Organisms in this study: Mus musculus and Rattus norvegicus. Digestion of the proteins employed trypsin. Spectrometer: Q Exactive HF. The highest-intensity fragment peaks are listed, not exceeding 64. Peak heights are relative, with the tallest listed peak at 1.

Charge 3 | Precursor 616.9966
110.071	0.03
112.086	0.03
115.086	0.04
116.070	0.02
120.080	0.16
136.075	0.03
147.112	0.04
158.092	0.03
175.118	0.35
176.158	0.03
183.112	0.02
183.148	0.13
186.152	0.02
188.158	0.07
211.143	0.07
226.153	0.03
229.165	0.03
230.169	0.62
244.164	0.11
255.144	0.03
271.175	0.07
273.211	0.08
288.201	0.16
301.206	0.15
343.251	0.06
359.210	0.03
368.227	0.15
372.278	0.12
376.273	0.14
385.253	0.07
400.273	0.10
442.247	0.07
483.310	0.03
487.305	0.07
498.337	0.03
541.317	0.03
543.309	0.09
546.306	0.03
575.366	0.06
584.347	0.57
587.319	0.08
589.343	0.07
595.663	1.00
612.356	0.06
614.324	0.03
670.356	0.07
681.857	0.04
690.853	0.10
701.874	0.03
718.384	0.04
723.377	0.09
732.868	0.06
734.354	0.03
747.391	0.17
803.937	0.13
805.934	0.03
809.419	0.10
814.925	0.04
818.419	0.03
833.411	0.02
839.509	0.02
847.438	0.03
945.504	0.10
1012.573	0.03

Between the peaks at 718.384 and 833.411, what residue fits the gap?
Subtraction gives 115.027, which matches the residue mass of aspartate (D) (115.027).

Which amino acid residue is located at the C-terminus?
Arginine [R].

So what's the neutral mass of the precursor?
Neutral mass = 3 × (m/z − 1.00728) = 1847.968 Da.

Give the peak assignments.
595.663 [parent-CH4SO^3]; 230.169 [tag ion]; 175.118 [y1]; 747.391 [b5]; 288.201 [y2]; 120.080 [F immonium]; 368.227 [y3-NH3]; 301.206 [b1]; 372.278 [a2]; 400.273 [b2]; 273.211 [a1]; 587.319 [y10^2]; 271.175 [y2-NH3]; 589.343 [y5]; 385.253 [y3]; 732.868 [b11^2]; 612.356 [b4-CH4SO]; 718.384 [y6]; 158.092 [y1-NH3]; 112.086 [R-NH3 immonium]; 483.310 [b3-CH4SO]; 833.411 [y7]

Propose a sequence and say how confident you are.
[TMT6plex]-AVM[Oxidation]EALRDEGFPIR, probability 0.99

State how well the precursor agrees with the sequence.
A theoretical m/z of 616.9995 puts the error at -4.7 ppm.

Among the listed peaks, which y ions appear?
y1, y2, y3, y5, y6, y7 and y10.

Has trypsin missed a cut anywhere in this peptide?
Missed cleavage count: 1; located after R7.